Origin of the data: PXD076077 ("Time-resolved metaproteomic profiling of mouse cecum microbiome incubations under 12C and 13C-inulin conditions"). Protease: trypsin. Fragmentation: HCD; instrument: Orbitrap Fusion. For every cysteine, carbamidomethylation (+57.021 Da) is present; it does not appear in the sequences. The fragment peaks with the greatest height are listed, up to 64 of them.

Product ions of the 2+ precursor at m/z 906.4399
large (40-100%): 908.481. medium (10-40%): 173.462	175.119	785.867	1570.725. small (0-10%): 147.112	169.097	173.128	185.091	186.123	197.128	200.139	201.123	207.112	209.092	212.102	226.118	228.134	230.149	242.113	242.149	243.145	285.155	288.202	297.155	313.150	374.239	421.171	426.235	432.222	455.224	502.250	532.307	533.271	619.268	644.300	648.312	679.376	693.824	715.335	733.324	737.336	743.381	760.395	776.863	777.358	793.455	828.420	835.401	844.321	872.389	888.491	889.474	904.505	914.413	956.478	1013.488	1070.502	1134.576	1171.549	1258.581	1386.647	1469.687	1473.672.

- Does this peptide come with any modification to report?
  No, none to report.

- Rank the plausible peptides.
  AAVPSGASTGVHEACELR, very high, 99%

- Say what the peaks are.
  175.119  y1
242.113  int PSG
242.149  b3
288.202  y2
313.150  int PSGA
426.235  b5
648.312  y5
693.824  y13++
737.336  y14++
776.863  y15-H2O++
777.358  y6
785.867  y15++
835.401  y16++
914.413  y7
1013.488  y8
1070.502  y9
1171.549  y10
1258.581  y11
1386.647  y13
1473.672  y14
1570.725  y15

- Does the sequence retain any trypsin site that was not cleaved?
  Zero.